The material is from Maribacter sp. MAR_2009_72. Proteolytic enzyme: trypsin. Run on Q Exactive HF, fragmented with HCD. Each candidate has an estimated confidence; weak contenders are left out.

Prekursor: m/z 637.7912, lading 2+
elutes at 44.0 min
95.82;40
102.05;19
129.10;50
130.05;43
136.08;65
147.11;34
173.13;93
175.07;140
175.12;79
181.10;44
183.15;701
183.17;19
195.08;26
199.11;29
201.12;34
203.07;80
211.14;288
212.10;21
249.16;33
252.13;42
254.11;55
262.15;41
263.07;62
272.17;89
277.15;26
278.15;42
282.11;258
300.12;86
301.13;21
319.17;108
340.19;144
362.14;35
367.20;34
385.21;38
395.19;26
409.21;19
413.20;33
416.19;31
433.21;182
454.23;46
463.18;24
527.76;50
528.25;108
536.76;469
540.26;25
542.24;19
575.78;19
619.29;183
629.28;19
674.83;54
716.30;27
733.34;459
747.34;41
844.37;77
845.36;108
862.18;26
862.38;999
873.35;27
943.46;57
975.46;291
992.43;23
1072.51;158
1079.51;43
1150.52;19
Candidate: DSPIENWNGSR
Reliability: 0.99
Modified residues: none
Chemical formula: C53H79N17O20
Matched intensity: 80%
Backbone bonds with an ion: 9 of 10
Precursor neutral mass: 1273.568 Da
Annotation:
| m/z | ion |
|---|---|
| 102.05 | imm. E |
| 175.07 | a2 |
| 175.12 | y1 |
| 183.15 | int(PI-CO) |
| 203.07 | b2 |
| 211.14 | int(PI) |
| 262.15 | y2 |
| 282.11 | b3-H2O |
| 300.12 | b3 |
| 301.13 | int(NW) |
| 319.17 | y3 |
| 340.19 | int(PIE) |
| 385.21 | a4 |
| 395.19 | b4-H2O |
| 413.20 | b4 |
| 416.19 | y4-NH3 |
| 433.21 | y4 |
| 454.23 | int(PIEN) |
| 527.76 | y9-H2O++ |
| 528.25 | y9-NH3++ |
| 536.76 | y9++ |
| 542.24 | b5 |
| 619.29 | y5 |
| 629.28 | prec-NH3++ |
| 716.30 | y6-NH3 |
| 733.34 | y6 |
| 844.37 | y7-H2O |
| 845.36 | y7-NH3 |
| 862.38 | y7 |
| 975.46 | y8 |
| 1072.51 | y9 |